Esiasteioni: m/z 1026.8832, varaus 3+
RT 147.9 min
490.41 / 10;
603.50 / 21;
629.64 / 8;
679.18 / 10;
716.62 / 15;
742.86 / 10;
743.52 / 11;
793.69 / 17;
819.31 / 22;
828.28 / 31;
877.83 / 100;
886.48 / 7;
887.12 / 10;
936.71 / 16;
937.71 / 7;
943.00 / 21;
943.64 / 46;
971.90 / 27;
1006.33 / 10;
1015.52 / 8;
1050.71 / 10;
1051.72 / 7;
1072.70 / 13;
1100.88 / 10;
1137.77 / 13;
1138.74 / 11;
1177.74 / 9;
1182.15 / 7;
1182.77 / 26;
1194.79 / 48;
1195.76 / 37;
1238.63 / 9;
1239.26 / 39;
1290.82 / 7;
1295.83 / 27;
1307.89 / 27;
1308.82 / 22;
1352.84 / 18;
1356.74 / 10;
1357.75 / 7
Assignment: (+229.16)-QNHVTADDFVQTSVIGSNGYILNK(+229.16) 99%
Molecular formula: C130[13C]8H218N34[15N]2O43
Theoretical neutral mass: 3077.6188 Da
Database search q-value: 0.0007
Taxon: Homo sapiens
Residues whose order the peaks leave open: Q1-F9, Q11-T12, S13-V14, N23-K24
Ions assigned: 490.41 is y2 | 603.50 is y3 | 716.62 is y4 | 936.71 is y6 | 1050.71 is y7 | 1137.77 is y8 | 1194.79 is y9 | 1307.89 is y10 | 629.64 is b9(2+) | 1356.74 is b10 | 679.18 is b10(2+) | 793.69 is b12(2+) | 886.48 is b14(2+) | 943.00 is b15(2+) | 971.90 is b16(2+) | 1100.88 is b19(2+) | 1182.15 is b20(2+) | 1238.63 is b21(2+) | 1290.82 is y10-NH3 | 828.28 is b13-H2O(2+) | 877.83 is b14-H2O(2+) | 1006.33 is b17-H2O(2+) | 937.71 is y6 M+1 | 1051.72 is y7 M+1 | 1138.74 is y8 M+1 | 1195.76 is y9 M+1 | 1308.82 is y10 M+1 | 1357.75 is b10 M+1

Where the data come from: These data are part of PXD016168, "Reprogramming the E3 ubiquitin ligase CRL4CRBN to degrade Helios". Biological source: Homo sapiens. Protease used: trypsin. Note that the data were acquired on Orbitrap Fusion Lumos with CID fragmentation. Fragments were measured at unit resolution, so match them within 0.5 m/z.